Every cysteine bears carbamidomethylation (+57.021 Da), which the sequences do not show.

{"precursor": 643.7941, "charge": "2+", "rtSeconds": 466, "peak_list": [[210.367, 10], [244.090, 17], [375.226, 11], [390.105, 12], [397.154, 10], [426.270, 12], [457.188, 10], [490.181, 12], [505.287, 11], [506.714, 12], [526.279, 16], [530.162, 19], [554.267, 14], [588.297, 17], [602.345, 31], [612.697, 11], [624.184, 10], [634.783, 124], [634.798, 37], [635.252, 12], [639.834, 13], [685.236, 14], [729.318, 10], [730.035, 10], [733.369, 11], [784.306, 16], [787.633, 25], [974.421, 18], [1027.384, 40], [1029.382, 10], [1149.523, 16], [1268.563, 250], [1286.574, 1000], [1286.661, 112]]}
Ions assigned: 375.226 -> y3; 602.345 -> y5; 634.783 -> precursor-H2O²⁺; 685.236 -> b6; 784.306 -> b7; 974.421 -> y8-NH3; 1027.384 -> b9; 1149.523 -> y10; 1286.574 -> precursor
Ranked matches: {"HTGNCDVQDLK": "fairly high"}
Modified residues: only the fixed ones
Elemental formula: C51H83N17O20S
Monoisotopic mass: 1285.5721 Da
Error: +1.2 ppm
Backbone bonds with an ion: 5 of 10
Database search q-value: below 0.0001
Measured neutral mass: 1285.574 Da

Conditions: Species: Akkermansia muciniphila ATCC BAA-835. Experimental condition: strain: ATCC BAA-835; treatment: monoculture; medium: BHI base medium; material: cell pellet; time: 24 h. Proteolysis: trypsin. Mass spectrometer: timsTOF Pro.